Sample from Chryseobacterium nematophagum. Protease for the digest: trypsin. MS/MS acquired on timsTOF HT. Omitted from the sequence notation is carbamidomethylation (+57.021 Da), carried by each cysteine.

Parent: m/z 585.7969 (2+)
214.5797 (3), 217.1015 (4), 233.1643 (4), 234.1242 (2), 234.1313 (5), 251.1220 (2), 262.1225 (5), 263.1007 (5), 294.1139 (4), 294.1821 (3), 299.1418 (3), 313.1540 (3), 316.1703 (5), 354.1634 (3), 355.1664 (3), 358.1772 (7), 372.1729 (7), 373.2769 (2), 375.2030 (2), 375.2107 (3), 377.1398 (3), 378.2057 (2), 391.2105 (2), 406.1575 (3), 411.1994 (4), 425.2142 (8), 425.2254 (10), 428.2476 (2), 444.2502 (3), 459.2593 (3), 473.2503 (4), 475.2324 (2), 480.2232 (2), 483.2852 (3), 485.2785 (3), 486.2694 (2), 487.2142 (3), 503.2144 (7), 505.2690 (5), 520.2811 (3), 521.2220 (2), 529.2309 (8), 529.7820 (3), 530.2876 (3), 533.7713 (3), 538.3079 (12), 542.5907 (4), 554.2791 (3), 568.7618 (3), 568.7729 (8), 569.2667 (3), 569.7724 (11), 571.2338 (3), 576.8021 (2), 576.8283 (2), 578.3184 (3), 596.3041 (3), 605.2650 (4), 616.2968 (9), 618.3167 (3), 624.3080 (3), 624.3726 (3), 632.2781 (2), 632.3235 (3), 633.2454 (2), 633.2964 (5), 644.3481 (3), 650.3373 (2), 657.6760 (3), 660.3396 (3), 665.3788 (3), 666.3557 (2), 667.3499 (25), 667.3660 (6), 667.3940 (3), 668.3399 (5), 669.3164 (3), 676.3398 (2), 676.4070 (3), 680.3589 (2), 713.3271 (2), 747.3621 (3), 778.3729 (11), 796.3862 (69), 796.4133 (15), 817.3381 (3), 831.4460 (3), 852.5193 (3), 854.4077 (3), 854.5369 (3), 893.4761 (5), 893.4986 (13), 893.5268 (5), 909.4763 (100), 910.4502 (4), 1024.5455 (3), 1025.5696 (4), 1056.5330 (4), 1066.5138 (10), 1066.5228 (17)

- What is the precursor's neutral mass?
  That works out to 1169.579 Da: (m/z − 1.00728) × 2.

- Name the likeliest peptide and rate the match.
  - NFLEELMFK (very strong)

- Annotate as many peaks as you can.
  294.1821: y2
425.2254: y3
538.3079: y4
667.3499: y5
796.3862: y6
909.4763: y7
1056.5330: y8
262.1225: b2
375.2030: b3
633.2964: b5
778.3729: y6-H2O
358.1772: b3-NH3
487.2142: b4-NH3
234.1242: a2
576.8021: precursor-H2O 2+
503.2144: internal EELM